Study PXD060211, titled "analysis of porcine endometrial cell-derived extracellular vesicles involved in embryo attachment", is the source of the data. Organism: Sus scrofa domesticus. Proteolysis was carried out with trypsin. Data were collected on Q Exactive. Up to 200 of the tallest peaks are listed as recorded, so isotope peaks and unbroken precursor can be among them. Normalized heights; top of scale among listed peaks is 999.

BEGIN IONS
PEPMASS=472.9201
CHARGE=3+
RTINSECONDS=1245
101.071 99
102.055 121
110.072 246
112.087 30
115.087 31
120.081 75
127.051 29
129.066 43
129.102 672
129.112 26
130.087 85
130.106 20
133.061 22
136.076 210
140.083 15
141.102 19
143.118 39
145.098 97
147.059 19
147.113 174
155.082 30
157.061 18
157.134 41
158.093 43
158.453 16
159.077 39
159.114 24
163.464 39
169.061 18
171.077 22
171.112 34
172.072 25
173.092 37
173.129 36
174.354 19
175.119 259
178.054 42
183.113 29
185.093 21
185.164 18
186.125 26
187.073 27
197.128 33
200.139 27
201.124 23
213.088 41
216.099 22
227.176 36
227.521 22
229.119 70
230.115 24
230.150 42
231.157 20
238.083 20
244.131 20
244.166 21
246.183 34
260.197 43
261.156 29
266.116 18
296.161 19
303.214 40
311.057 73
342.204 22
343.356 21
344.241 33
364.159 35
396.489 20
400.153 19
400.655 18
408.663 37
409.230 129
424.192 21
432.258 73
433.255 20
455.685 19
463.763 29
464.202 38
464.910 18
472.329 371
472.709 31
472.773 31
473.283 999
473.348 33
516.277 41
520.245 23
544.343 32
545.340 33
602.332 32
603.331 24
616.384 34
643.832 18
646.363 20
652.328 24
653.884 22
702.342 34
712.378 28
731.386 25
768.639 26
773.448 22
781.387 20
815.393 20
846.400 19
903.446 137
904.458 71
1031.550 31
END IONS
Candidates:
1) IGNTKGDDALEKR - very strong
Modified residues: none; Precursor error: +1.1 ppm; Bond coverage: 9 of 12; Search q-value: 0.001; Precursor neutral mass: 1415.738 Da
Assigned peaks:
102.055: imm(E)
112.087: imm(R-NH3)
129.112: imm(R)
143.118: a2
158.093: y1-NH3
171.112: b2
175.119: y1
303.214: y2
432.258: y3
516.277: y9^2+
545.340: y4
616.384: y5
652.328: y12^2+
903.446: y8
1031.550: y9